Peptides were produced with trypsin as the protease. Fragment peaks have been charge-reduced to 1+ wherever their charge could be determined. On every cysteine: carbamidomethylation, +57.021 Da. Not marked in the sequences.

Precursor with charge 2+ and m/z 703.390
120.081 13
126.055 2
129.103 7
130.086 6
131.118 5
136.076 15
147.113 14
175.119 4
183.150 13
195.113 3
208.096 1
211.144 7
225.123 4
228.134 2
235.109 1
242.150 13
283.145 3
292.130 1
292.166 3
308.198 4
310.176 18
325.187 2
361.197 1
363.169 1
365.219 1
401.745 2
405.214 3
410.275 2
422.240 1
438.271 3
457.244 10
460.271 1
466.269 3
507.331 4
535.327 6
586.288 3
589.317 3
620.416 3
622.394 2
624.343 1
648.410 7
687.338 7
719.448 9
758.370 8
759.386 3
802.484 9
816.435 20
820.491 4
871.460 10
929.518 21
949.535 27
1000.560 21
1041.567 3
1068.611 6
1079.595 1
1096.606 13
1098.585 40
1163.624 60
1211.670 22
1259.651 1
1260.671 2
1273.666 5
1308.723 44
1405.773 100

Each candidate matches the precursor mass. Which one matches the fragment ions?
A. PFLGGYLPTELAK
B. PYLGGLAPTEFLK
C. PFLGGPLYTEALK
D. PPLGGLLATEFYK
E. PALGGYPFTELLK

Choice D (PPLGGLLATEFYK). How many b and y ions match? 4 for A, 3 for B, 4 for C, 21 for D and 3 for E.

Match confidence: 99%
Explained peaks:
- imm(F), 120.08
- y1-H2O, 129.10
- y1-NH3, 130.09
- imm(Y), 136.08
- y1, 147.11
- internal-PL-CO, 183.15
- b2, 195.11
- internal-PL, 211.14
- internal-LGG, 228.13
- y2-H2O, 292.17
- b3, 308.20
- y2, 310.18
- internal-PLGG, 325.19
- b4, 365.22
- b5, 422.24
- internal-PLGGL, 438.27
- y3, 457.24
- a6, 507.33
- b6, 535.33
- y4, 586.29
- a7, 620.42
- b7, 648.41
- y5, 687.34
- b8, 719.45
- y6, 758.37
- b9-H2O, 802.48
- b9, 820.49
- y7, 871.46
- b10, 949.54
- y9, 1041.57
- a11, 1068.61
- b11, 1096.61
- y10, 1098.59
- y11, 1211.67
- y12, 1308.72
- prec, 1405.77